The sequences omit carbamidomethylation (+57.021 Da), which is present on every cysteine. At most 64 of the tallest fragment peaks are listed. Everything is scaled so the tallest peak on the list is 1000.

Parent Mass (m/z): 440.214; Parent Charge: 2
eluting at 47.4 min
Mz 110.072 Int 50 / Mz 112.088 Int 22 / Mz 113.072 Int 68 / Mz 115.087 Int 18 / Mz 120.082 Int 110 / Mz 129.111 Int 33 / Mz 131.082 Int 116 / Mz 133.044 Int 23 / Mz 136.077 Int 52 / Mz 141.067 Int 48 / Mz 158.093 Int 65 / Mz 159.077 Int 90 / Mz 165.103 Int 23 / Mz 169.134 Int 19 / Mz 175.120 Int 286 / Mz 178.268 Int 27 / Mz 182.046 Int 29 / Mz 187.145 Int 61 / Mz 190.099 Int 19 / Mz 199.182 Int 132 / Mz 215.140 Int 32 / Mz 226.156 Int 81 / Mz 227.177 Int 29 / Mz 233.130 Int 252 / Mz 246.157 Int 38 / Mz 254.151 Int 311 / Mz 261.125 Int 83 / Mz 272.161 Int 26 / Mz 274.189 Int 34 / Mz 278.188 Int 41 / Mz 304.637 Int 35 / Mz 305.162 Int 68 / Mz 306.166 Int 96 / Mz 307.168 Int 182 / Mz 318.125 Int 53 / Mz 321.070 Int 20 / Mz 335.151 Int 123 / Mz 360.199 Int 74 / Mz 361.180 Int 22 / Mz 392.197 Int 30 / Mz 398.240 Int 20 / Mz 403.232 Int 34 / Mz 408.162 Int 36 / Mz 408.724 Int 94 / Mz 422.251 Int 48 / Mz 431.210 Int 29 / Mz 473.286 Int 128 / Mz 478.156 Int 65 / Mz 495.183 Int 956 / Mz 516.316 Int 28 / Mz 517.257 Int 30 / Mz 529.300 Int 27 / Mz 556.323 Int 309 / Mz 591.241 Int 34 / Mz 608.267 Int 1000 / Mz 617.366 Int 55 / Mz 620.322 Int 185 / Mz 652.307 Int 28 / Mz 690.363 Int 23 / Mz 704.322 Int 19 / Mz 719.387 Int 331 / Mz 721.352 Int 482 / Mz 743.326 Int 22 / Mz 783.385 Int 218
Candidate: GTLLCCR 0.98
Elemental formula: C34H62N12O11S2; Share of listed intensity explained: 57%; Bond coverage: 5 of 6; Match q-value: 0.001; Taxon: Rhizobium etli
Peaks accounted for: y1 (175.120); y2 (335.151); y3 (495.183); y4 (608.267); y4^2 (304.637); y5 (721.352); y5^2 (361.180); b2 (159.077); b3 (272.161); y1-NH3 (158.093); y2-NH3 (318.125); y3-NH3 (478.156); y4-NH3 (591.241); y5-NH3 (704.322); b2-H2O (141.067); b3-H2O (254.151); a2 (131.082); precursor-H2O^2 (431.210); int(TL-CO) (187.145); int(LL-CO) (199.182); int(TL) (215.140); int(LL) (227.177); int(CC) (321.070); Imm-R-NH3 (112.088); Imm-C(cam) (133.044)

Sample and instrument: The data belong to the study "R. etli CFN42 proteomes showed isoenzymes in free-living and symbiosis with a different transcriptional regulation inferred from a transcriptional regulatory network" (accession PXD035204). The sample was taken from Rhizobium etli CFN 42. For digestion, trypsin was used. Setup: LTQ, HCD.